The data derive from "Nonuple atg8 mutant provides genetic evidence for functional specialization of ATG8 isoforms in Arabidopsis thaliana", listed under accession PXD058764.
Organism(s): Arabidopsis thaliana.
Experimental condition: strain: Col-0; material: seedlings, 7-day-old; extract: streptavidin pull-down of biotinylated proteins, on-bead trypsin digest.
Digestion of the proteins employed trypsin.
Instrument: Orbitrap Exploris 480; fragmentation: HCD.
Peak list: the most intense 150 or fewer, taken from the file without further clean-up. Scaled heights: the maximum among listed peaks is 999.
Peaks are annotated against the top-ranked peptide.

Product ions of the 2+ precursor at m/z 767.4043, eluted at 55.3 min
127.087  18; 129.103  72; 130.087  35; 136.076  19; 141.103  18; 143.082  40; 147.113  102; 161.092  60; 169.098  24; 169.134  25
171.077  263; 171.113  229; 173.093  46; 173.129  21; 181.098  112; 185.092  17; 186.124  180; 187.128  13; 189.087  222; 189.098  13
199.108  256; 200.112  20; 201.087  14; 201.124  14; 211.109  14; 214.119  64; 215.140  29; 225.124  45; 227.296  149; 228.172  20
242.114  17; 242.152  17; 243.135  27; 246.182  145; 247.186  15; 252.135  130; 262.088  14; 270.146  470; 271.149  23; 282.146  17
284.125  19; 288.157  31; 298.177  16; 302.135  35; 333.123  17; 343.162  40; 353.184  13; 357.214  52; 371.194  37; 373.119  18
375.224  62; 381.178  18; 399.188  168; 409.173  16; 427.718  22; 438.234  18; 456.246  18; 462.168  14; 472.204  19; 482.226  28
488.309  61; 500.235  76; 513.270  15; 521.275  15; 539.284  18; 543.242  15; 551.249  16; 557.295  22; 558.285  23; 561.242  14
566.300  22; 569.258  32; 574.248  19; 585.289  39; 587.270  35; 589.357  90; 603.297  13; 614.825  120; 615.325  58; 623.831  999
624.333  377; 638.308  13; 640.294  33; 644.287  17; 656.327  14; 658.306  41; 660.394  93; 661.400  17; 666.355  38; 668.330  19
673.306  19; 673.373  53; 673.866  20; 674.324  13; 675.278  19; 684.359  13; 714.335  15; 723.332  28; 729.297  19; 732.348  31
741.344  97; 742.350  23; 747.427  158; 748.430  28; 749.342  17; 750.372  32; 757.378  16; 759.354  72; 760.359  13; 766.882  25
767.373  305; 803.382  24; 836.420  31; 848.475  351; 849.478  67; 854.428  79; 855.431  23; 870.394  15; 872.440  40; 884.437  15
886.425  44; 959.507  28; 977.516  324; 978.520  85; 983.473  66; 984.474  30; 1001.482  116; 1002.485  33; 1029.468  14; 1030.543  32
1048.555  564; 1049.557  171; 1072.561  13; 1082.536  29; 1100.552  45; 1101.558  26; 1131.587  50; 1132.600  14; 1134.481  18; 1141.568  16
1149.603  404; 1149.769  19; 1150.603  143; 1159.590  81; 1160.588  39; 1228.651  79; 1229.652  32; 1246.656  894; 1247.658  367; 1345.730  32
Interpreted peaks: 147.113: y1, 246.182: y2, 375.224: y3, 488.309: y4, 589.357: y5, 660.394: y6, 747.427: y7, 848.475: y8, 977.516: y9, 1048.555: y10, 1149.603: y11, 1246.656: y12, 623.831: y12^2, 1345.730: y13, 673.373: y13^2, 189.087: b2, 288.157: b3, 557.295: b6, 1159.590: b12, 129.103: y1-H2O, 130.087: y1-NH3, 228.172: y2-H2O, 357.214: y3-H2O, 959.507: y9-H2O, 1030.543: y10-H2O, 1131.587: y11-H2O, 566.300: y11-H2O^2, 1228.651: y12-H2O, 614.825: y12-H2O^2, 171.077: b2-H2O, 270.146: b3-H2O, 539.284: b6-H2O, 668.330: b7-H2O, 1141.568: b12-H2O, 161.092: a2, 171.113: int PT-CO, 173.093: int TA, 173.129: int TV-CO, 181.098: int PT-H2O, 199.108: int PT, 201.087: int AE, 201.124: int TV, 215.140: int TI, 225.124: int IE-H2O, 243.135: int IE, 284.125: int TAE-H2O, 298.177: int TVP, 302.135: int TAE, 399.188: int PTAE, 500.235: int PTAET, 587.270: int PTAETS, 200.112: int PT+i, 247.186: y2+i, 271.149: b3-H2O+i, 615.325: y12-H2O^2+i, 624.333: y12^2+i, 661.400: y6+i, 748.430: y7+i, 849.478: y8+i, 978.520: y9+i, 1049.557: y10+i, 1132.600: y11-H2O+i, 1150.603: y11+i, 1160.588: b12+i, 1229.652: y12-H2O+i, 1247.658: y12+i
First choice: STVPTAETSATIEVK
Estimated confidence: near certain, 99%
Modified residues: none; Formula: C65H112N16O26; Theoretical neutral mass: 1532.7934 Da; Mass error: +0.4 ppm; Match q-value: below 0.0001; Observed mass: 1532.794 Da